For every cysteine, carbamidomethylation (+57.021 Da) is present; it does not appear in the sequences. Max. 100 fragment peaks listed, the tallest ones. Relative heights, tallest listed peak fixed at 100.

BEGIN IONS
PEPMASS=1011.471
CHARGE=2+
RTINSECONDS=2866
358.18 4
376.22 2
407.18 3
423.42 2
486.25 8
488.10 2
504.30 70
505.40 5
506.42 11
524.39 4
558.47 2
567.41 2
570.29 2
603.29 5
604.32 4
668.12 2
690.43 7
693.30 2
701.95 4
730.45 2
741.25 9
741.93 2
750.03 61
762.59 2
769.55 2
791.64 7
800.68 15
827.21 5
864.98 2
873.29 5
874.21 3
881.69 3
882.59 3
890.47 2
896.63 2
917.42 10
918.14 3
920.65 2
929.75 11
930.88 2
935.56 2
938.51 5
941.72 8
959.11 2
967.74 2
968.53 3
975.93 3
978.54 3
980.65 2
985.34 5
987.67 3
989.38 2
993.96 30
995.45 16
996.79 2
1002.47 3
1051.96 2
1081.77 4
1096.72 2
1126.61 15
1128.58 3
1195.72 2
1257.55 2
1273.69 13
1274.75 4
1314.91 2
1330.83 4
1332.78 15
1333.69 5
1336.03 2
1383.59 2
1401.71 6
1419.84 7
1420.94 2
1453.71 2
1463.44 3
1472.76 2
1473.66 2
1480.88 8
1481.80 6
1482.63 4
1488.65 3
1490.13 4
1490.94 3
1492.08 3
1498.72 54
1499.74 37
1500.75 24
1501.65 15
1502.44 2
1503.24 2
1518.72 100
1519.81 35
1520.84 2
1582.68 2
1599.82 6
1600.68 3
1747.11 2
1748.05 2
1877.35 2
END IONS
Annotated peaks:
y3: 407.18
y4-H2O: 486.25
y4: 504.30
y4 isotope: 505.40
b5-H2O: 506.42
b5: 524.39
y6: 690.43
y13^2: 750.03
y14^2: 800.68
y16^2: 917.42
y8: 941.72
y10: 1126.61
y11: 1273.69
y11 isotope: 1274.75
b12: 1332.78
b12 isotope: 1333.69
b13: 1419.84
b13 isotope: 1420.94
y13-H2O: 1480.88
y13: 1498.72
y13 isotope: 1499.74
b14: 1518.72
b14 isotope: 1519.81
y14: 1599.82
y14 isotope: 1600.68
Leading candidate: STAYTPQFGQNHSVPMEK - near certain
Mods: none
Elemental formula: C88H132N24O29S
Calculated monoisotopic mass: 2020.9313 Da
Bond coverage: 10 of 17
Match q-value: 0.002
Protein: COPII coat assembly protein SEC16 (SEC16, P48415)
Location: 1558-1575
Taxon: Saccharomyces cerevisiae
Measured neutral mass: 2020.927 Da
Residues whose order the peaks leave open: S1-T2, A3-Y4, P6-Q7, G9-Q10, N11-H12, M16-K18

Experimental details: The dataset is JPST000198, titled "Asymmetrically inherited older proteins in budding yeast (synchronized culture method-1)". Sample from Saccharomyces cerevisiae. The study looks for older proteins that are asymmetrically kept by budding yeast mother cells during division. Cells were synchronized in G1 with alpha-factor mating pheromone, then grown through one cycle while newly made proteins were labelled with a stable isotope amino acid. Mother and daughter cells were then separated and analysed in three datasets, each split into fractions. Sample details: material: mother cells; treatment: alpha-factor synchronization; time: one cell cycle after G1 release; fraction: fraction 14. The proteins were cleaved with trypsin. Source instrument: LTQ Orbitrap. Low-resolution MS/MS; allow 0.5 m/z on fragment masses.